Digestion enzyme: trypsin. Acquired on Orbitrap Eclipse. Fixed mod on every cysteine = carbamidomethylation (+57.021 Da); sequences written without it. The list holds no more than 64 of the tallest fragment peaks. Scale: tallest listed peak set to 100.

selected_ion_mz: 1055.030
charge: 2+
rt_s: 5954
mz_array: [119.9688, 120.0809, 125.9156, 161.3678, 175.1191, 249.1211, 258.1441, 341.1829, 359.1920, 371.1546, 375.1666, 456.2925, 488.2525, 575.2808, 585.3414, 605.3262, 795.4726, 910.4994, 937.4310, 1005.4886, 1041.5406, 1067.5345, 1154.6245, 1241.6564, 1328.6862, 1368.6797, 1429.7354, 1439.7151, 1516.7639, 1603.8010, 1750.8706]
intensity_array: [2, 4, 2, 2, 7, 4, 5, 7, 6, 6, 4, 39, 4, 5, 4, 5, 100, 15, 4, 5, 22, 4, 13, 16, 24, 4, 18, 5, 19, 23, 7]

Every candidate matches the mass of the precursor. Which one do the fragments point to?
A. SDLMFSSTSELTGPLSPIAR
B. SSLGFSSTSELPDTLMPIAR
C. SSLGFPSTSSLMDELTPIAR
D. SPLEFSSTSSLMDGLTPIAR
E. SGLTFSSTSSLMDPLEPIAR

(E)
Count the b and y ions that match: 2 for A, 2 for B, 2 for C, 2 for D and 15 for E.

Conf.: very strong
Annotated peaks:
175.1191 → y1 +R
456.2925 → y4 +PIA
585.3414 → y5 +E
795.4726 → y7 +PL
910.4994 → y8 +D
1041.5406 → y9 +M
1154.6245 → y10 +L
1241.6564 → y11 +S
1328.6862 → y12 +S
1429.7354 → y13 +T
1516.7639 → y14 +S
1603.8010 → y15 +S
1750.8706 → y16 +F
258.1441 → b3 +SGL
359.1920 → b4 +T
341.1829 → b4-H2O
488.2525 → b5-H2O
575.2808 → b6-H2O
937.4310 → b10-H2O
249.1211 → int(TF)
120.0809 → imm. F